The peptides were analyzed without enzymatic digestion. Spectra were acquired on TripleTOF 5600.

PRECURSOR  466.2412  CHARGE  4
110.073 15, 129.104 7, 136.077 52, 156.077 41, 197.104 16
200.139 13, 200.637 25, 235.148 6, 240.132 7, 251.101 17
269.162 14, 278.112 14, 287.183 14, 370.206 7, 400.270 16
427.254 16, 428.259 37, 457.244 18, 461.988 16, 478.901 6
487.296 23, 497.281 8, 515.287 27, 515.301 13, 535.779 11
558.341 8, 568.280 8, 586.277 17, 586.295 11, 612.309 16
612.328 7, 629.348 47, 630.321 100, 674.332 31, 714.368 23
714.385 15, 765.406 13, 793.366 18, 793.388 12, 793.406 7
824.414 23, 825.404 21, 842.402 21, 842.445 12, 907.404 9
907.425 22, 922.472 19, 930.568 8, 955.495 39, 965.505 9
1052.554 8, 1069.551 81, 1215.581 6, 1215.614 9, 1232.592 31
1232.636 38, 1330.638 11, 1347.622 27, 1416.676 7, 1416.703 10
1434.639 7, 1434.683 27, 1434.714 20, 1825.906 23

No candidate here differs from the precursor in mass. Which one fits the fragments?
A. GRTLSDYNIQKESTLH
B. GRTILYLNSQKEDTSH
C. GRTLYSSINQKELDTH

Answer: A
The counts of b and y ions that match are 19 for A, 4 for B and 5 for C.

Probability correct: 99%
Peak labels:
- 110.073: imm. H
- 136.077: imm. Y
- 156.077: y1
- 197.104: b2-NH3
- 269.162: y2
- 278.112: YN internal
- 287.183: a3
- 370.206: y3
- 400.270: a4
- 428.259: b4
- 457.244: y4
- 461.988: precursor-NH3++++
- 478.901: y12+++
- 487.296: a5
- 497.281: b5-H2O
- 515.287: b5
- 568.280: y5-H2O
- 586.277: y5
- 612.309: b6-H2O
- 630.321: b6
- 674.332: y11++
- 714.385: y6
- 765.406: y13-H2O++
- 793.388: b7
- 824.414: y7-H2O
- 825.404: y7-NH3
- 842.445: y7
- 907.425: b8
- 955.495: y8
- 1052.554: y9-NH3
- 1069.551: y9
- 1215.614: y10-NH3
- 1232.636: y10
- 1330.638: y11-NH3
- 1347.622: y11
- 1416.676: y12-H2O
- 1434.683: y12